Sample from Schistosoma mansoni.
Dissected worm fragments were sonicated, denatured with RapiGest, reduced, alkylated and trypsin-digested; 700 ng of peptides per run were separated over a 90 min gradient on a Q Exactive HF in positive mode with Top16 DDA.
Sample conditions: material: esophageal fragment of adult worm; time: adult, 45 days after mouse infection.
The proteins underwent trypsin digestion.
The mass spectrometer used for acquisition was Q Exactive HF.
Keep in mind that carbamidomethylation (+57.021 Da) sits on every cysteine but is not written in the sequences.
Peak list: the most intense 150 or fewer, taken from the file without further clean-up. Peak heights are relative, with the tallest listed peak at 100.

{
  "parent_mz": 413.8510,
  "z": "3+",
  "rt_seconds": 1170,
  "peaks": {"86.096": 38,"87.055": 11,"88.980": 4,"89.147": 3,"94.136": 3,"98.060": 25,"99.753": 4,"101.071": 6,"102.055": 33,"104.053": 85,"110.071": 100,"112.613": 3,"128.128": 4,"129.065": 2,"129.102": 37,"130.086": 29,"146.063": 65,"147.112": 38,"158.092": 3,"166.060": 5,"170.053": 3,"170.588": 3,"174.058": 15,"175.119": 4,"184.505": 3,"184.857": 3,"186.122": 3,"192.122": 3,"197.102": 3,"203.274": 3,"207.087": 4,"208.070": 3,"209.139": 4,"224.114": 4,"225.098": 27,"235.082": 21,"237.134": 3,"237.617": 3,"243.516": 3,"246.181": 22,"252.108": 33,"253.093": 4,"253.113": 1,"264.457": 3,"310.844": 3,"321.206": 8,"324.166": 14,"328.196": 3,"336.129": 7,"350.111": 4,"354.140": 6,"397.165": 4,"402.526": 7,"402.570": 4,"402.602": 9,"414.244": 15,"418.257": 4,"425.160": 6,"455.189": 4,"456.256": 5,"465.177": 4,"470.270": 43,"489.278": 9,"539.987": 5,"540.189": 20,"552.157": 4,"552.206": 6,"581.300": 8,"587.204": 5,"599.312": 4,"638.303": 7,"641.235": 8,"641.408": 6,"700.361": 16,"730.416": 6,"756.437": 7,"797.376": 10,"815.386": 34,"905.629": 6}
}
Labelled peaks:
147.112	y1
246.181	y2
192.122	y3 2+
470.270	y4
599.312	y5
700.361	y6
815.386	y7
174.058	b1
425.160	b3
540.189	b4
641.235	b5
129.102	y1-H2O
130.086	y1-NH3
581.300	y5-H2O
797.376	y7-H2O
146.063	a1
397.165	a3
197.102	int. SH-CO
207.087	int. SH-H2O
209.139	int. HV-CO
224.114	int. NH-CO
225.098	int. SH
237.134	int. HV
252.108	int. NH
253.093	int. HD
324.166	int. SHV
336.129	int. HDT-H2O
354.140	int. HDT
455.189	int. TESH
87.055	immonium N
102.055	immonium E
104.053	immonium M
110.071	immonium H
253.113	int. NH isotope
Shortlist: {"[+42.0106]-MNHDTESHVK": "99%"}
Elemental formula: C50H78N16O19S
Error: -3.1 ppm
Explained intensity: 72%
Bonds covered: 8 of 9
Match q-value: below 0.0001